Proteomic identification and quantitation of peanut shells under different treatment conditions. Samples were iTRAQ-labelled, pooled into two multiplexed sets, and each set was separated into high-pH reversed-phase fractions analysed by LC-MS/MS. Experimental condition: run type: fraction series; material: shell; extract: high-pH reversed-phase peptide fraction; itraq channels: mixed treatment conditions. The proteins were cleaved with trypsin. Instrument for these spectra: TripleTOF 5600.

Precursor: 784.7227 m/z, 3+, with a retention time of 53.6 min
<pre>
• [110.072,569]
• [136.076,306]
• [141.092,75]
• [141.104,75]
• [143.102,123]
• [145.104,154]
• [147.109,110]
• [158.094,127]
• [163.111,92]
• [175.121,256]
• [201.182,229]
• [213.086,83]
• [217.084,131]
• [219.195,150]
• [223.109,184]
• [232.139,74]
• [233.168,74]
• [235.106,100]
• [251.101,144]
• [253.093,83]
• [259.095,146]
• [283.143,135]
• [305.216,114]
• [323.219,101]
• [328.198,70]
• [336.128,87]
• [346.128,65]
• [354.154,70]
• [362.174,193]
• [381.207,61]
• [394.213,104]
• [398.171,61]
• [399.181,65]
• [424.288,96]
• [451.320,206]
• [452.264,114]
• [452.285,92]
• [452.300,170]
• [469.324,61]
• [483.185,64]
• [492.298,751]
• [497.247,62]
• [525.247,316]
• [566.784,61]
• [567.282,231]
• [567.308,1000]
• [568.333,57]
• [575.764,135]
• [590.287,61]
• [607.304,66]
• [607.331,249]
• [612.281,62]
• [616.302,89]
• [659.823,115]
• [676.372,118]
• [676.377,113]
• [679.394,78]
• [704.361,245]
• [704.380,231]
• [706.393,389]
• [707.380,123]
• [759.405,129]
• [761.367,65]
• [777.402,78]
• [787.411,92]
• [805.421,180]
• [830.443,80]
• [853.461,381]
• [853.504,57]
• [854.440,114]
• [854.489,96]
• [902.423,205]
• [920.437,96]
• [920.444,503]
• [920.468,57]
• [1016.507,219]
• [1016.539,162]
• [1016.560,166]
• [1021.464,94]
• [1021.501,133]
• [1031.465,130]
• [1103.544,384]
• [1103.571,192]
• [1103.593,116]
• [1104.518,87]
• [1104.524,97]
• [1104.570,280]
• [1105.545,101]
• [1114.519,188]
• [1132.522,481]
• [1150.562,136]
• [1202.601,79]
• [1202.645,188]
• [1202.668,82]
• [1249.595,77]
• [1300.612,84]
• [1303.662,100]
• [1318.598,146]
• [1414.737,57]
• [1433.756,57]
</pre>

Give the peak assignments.
- y1, 175.12
- y2, 232.14
- y4, 492.30
- y5, 607.33
- y6, 706.39
- y7, 853.46
- y8, 1016.51
- y9, 1103.54
- y10, 1202.60
- y11, 1303.66
- b1, 452.29
- b2, 567.31
- b3, 704.36
- b4, 805.42
- b5, 920.44
- b6++, 525.25
- b7++, 575.76
- b8, 1249.60
- y1-NH3, 158.09
- y3-NH3, 328.20
- y5-NH3, 590.29
- b4-H2O, 787.41
- b4-H2O++, 394.21
- b5-H2O, 902.42
- b6-H2O, 1031.47
- b7-H2O, 1132.52
- b8-H2O++, 616.30
- b9-H2O, 1318.60
- b9-H2O++, 659.82
- a1, 424.29
- a3, 676.37
- internal TD, 217.08
- internal SY-CO, 223.11
- internal SY, 251.10
- internal DH, 253.09
- internal TDE, 346.13
- internal FVD, 362.17
- internal SYF, 398.17
- internal HTDE, 483.19
- H immonium, 110.07
- Y immonium, 136.08

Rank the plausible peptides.
[iTRAQ8plex]-FDHTDETVSYFVDFLGR
Match confidence: 0.99
Next best: none

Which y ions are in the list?
y1, y2, y4, y5, y6, y7, y8, y9, y10 and y11.

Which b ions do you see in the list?
b1, b2, b3, b4, b5, b6, b7 and b8.

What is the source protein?
Pentacotripeptide-repeat region of PRORP domain-containing protein (Ahy_B01g056605, A0A445AZ87), residues 143 to 159.

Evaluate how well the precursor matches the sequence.
With a calculated m/z of 784.7198, the error comes to +3.6 ppm.